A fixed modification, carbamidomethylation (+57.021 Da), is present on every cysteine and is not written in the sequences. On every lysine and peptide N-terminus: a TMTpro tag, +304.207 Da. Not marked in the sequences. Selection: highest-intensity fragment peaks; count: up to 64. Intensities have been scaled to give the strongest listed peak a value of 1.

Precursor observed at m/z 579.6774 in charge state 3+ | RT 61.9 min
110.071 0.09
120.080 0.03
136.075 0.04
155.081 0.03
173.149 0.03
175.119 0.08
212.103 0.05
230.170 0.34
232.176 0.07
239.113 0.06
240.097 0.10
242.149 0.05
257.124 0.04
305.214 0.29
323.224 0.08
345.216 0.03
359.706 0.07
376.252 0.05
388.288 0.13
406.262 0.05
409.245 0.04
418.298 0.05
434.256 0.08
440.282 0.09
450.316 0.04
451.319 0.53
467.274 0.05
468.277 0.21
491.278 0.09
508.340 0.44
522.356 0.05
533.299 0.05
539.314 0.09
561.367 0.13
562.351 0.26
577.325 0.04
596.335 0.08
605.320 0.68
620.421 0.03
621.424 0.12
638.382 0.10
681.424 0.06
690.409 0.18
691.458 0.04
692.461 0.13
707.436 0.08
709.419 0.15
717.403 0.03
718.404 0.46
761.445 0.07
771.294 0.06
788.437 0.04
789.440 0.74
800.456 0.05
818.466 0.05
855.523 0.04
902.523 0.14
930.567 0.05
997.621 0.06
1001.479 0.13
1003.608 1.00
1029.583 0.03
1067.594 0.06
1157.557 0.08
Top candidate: EGNLAIQQAGK
Probability: 99%
Runners-up: nothing close
Precursor error: +1.5 ppm; Taxon: Mus musculus; Precursor neutral mass: 1736.010 Da; Order taken from the database: Q8-A9
Ion assignments:
mz,ion
789.440,b5
605.320,b3
451.319,y1
718.404,b4
508.340,y2
305.214,intact tag
562.351,y3-17
690.409,y4-17
902.523,b6
561.367,y3-18
491.278,b2
434.256,b1
707.436,y4
761.445,a5
818.466,y5-17
406.262,a1
242.149,IQ internal
257.124,QQ internal
577.325,a3

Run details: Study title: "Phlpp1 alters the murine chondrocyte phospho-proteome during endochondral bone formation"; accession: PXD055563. Taxonomy: Mus musculus. Sample details: material: chondrocytes; extract: total protein (unenriched); fraction: 03. Digested with trypsin. Measurements were performed with Orbitrap Fusion Lumos as the instrument.